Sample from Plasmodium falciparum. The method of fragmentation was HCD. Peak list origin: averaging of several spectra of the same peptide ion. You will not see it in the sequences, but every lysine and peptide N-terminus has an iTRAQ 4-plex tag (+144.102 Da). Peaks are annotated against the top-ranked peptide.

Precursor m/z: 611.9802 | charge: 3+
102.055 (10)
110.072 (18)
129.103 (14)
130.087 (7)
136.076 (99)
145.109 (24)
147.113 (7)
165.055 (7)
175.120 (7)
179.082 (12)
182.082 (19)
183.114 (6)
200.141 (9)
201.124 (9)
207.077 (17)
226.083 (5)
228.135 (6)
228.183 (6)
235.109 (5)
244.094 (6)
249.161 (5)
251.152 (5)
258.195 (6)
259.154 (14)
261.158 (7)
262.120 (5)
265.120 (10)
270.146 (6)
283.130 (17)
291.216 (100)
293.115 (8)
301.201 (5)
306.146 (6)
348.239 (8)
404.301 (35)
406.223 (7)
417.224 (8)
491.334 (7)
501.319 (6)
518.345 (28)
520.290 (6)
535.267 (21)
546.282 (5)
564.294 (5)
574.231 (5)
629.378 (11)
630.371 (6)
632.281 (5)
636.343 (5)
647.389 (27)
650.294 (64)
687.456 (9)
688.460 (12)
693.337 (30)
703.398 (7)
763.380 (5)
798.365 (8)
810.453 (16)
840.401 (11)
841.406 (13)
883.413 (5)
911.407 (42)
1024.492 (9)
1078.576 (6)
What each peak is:
| m/z | ion |
|---|---|
| 291.216 | y1 |
| 136.076 | Y immonium |
| 650.294 | b4 |
| 911.407 | b6 |
| 404.301 | y2 |
| 518.345 | y3 |
| 647.389 | y4 |
| 145.109 | tag ion |
| 535.267 | b3 |
| 810.453 | y5 |
| 259.154 | b1 |
| 629.378 | y4-18 |
| 265.120 | int(YE-28) |
| 102.055 | E immonium |
| 200.141 | int(NL-28) |
| 1024.492 | b7 |
| 293.115 | int(YE) |
| 406.223 | b2 |
| 228.135 | int(NL) |
| 501.319 | y3-17 |
| 630.371 | y4-18 iso1 |
| 244.094 | int(EN) |
| 262.120 | int(FN) |
| 883.413 | a6 |
| 226.083 | int(EN-18) |
| 632.281 | b4-18 |
Top hit: NFEDFNLYENIK
Probability correct: 99%
Intensity explained: 63% | Cleavages seen: 10 of 11 | Stretches of unproven order: F5-N6